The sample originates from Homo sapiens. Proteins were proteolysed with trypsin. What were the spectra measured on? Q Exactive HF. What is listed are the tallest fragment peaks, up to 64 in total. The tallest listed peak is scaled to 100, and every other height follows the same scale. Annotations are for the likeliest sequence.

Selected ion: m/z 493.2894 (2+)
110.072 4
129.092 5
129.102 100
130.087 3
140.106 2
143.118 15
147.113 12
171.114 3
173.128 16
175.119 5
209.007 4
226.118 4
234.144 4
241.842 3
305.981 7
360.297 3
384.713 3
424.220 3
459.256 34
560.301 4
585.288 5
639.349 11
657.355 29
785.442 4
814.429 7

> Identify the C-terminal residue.
The residue is lysine (K).

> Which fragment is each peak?
y1 (147.113); y2 (234.144); y4 (459.256); y5 (560.301); y6 (657.355); y7 (785.442); y1-18 (129.102); y1-17 (130.087); y6-18 (639.349); y7-17^2 (384.713); a2 (173.128); internal PQ (226.118); internal PTPQ (424.220)

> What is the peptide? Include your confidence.
SLKPTPQSK
Confidence in the match: 0.99

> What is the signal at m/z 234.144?
The peak at m/z 234.144 belongs to y2, i.e. the last 2 residues (SK), charge 1+.

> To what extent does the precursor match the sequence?
Computed m/z 493.2875, giving +3.9 ppm error.

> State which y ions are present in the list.
y1, y2, y4, y5, y6 and y7.